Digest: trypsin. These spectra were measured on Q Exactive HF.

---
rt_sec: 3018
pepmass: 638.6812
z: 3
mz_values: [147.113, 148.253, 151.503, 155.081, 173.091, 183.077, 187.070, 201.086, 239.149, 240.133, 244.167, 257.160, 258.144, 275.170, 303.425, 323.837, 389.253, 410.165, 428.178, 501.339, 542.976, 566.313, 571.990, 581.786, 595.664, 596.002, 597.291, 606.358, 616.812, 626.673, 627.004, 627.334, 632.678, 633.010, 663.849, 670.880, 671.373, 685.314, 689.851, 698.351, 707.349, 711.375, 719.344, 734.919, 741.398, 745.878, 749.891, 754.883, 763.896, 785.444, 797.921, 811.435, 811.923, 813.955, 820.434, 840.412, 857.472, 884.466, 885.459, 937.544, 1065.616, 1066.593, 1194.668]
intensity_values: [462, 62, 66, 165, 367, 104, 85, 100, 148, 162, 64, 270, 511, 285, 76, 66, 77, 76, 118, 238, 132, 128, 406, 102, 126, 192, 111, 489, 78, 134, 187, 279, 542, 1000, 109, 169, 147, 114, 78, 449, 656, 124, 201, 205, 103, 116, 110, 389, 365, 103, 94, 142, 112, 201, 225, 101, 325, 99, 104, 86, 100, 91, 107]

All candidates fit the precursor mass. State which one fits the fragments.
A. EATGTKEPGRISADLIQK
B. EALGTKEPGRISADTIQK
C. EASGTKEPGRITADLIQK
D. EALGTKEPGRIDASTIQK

C, peptide EASGTKEPGRITADLIQK.

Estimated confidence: 99%
Fragment assignments:
ion	m/z
y1	147.113
internal-PG	155.081
a2	173.091
b2-H2O	183.077
internal-AD	187.070
b2	201.086
y2-H2O	257.160
y2-NH3	258.144
y2	275.170
b5-H2O	428.178
y4	501.339
y15^3+	542.976
y16^3+	571.990
y17^3+	595.664
y17^3+ M+1	596.002
y11^2+	606.358
p-H2O^3+	632.678
p-NH3^3+	633.010
y12^2+	670.880
b7-H2O	685.314
b14-H2O^2+	698.351
b14^2+	707.349
y13^2+	734.919
b15-H2O^2+	754.883
b15^2+	763.896
y14^2+	785.444
b16-H2O^2+	811.435
b16-NH3^2+	811.923
y15^2+	813.955
b16^2+	820.434
y16^2+	857.472
b17^2+	884.466
y11-NH3	1194.668